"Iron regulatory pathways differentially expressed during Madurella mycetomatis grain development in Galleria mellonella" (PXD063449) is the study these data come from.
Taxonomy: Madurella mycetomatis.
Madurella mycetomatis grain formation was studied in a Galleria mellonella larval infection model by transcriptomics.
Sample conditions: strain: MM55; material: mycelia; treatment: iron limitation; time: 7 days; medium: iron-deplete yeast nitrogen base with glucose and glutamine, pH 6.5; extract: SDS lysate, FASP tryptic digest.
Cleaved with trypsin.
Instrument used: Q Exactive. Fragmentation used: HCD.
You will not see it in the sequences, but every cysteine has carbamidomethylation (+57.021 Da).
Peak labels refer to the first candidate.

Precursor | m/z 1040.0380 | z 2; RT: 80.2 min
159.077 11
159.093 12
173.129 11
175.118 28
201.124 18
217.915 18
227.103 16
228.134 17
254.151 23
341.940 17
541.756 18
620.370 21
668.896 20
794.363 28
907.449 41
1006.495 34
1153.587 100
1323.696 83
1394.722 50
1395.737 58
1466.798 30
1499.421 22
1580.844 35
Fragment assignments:
| m/z | ion |
|---|---|
| 175.118 | y1 |
| 794.363 | y8 |
| 907.449 | y9 |
| 1153.587 | y11 |
| 1323.696 | y13 |
| 1394.722 | y14 |
| 159.077 | b2 |
| 254.151 | b3-H2O |
| 173.129 | internal-SL-CO |
| 201.124 | internal-SL |
| 228.134 | internal-LN |
| 1395.737 | y14 isotope |
Candidate sequences: {"ASLDLNAAGIFVLSTSGESAR": "90%"}
Mass error: -1.4 ppm
Bond coverage: 7 of 20
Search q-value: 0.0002
Protein's organism: Madurella mycetomatis
Measured neutral mass: 2078.061 Da